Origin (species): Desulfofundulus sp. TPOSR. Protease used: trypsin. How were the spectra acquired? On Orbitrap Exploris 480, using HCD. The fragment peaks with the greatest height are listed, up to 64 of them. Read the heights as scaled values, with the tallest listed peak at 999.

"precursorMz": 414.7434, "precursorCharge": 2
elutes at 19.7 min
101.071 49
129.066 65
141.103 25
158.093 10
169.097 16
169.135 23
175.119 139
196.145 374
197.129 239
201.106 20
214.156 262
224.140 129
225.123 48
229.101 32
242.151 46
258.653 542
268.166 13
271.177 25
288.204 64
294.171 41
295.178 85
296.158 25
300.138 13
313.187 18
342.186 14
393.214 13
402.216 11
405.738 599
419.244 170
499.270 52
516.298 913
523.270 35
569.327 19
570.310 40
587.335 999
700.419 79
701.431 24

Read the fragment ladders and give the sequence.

With a charge of 2+, the precursor at m/z 414.7434 amounts to 827.472 Da as a neutral molecule.

y ions: C-terminus first, starting mass water plus a proton (19.018):
y1 175.119: +156.101 = R
y2 288.204: +113.085 = L/I
y3 419.244: +131.040 = M
y4 516.298: +97.054 = P
y5 587.335: +71.037 = A
y6 700.419: +113.084 = L/I
From the final y ion to the whole peptide (MH+): 128.06 = Q

From a start of one proton (1.007), the b ions read from the N-terminal end:
b2 242.151: +241.144 = perhaps L/I + Q (order unknown)
b3 313.187: +71.036 = A

Answer: the peptide is QIAPMIR, with calculated mass 827.469 Da. These steps cannot tell L from I.

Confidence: 99%
What each peak is: 587.335 = y5, 516.298 = y4, 405.738 = parent-18^2+, 258.653 = y4^2+, 214.156 = a2, 419.244 = y3, 175.119 = y1, 224.140 = b2-18, 295.178 = b3-18, 700.419 = y6, 288.204 = y2, 499.270 = y4-17, 101.071 = a1, 225.123 = b2-17, 242.151 = b2, 294.171 = y5^2+, 570.310 = y5-17, 523.270 = b5-18, 229.101 = internal PM, 271.177 = y2-17, 296.158 = b3-17, 141.103 = internal AP-28, 201.106 = internal PM-28, 313.187 = b3, 169.097 = internal AP, 342.186 = internal PMI, 393.214 = b4-17, 300.138 = internal APM, 402.216 = y3-17, 158.093 = y1-17